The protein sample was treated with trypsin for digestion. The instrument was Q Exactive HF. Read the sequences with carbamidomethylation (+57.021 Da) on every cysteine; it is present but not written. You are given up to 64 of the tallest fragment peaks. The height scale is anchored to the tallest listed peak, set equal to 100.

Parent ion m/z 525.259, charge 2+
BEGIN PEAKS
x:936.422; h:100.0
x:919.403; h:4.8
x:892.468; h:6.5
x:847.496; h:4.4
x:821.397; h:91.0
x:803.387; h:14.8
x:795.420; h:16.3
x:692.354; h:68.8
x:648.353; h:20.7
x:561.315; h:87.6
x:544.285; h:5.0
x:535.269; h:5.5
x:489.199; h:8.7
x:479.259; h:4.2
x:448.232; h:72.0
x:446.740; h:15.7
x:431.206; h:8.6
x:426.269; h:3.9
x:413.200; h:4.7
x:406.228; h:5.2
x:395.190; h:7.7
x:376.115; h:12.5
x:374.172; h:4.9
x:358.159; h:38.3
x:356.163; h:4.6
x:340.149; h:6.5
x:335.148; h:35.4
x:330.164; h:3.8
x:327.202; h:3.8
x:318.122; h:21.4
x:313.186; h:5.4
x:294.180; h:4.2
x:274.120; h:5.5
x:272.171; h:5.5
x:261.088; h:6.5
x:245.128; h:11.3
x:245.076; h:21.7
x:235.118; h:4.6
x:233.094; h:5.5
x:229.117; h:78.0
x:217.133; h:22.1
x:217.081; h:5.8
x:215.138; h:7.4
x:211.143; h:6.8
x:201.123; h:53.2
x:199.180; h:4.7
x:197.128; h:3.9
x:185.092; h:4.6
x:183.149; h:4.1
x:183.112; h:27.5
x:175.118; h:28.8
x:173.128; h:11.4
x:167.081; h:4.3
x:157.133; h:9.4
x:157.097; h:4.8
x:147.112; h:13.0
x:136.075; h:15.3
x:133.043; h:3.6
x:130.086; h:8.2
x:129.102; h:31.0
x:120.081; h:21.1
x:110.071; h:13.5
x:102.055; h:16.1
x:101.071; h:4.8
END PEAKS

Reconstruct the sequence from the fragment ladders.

Precursor m/z 525.259, charge 2+, neutral mass 1048.503 Da.

Series: y; read from: C-terminus; start: water plus a proton (19.018):
y1 175.118: +156.100 = R
y2 335.148: +160.030 = C(+57.02)
y3 448.232: +113.084 = L/I
y4 561.315: +113.083 = L/I
y5 692.354: +131.039 = M
y6 821.397: +129.043 = E
y7 936.422: +115.025 = D
Remainder from the last y ion to MH+: 113.09 = L/I

The b series goes from the N-terminus, and its starting value is a proton (1.007):
b2 229.117: +228.110 = a gap (could be D + L/I, or E + V, or M + P, in either order)
b3 358.159: +129.042 = E
b4 489.199: +131.040 = M

LDEMLLCR matches; calculated mass 1048.505 Da. The masses do not tell L from I, so that choice is not read from the ladders.

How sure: 99%
Assigned peaks: {"175.118": "y1", "335.148": "y2", "448.232": "y3", "561.315": "y4", "692.354": "y5", "821.397": "y6", "936.422": "y7", "229.117": "b2", "358.159": "b3", "489.199": "b4", "318.122": "y2-NH3", "431.206": "y3-NH3", "544.285": "y4-NH3", "803.387": "y6-H2O", "919.403": "y7-NH3", "340.149": "b3-H2O", "201.123": "a2", "330.164": "a3", "217.081": "DE-CO internal", "233.094": "EM-CO internal", "245.076": "DE internal", "261.088": "EM internal", "274.120": "LC internal", "356.163": "EML-H2O internal", "374.172": "EML internal", "376.115": "DEM internal", "102.055": "E immonium", "133.043": "C(cam) immonium"}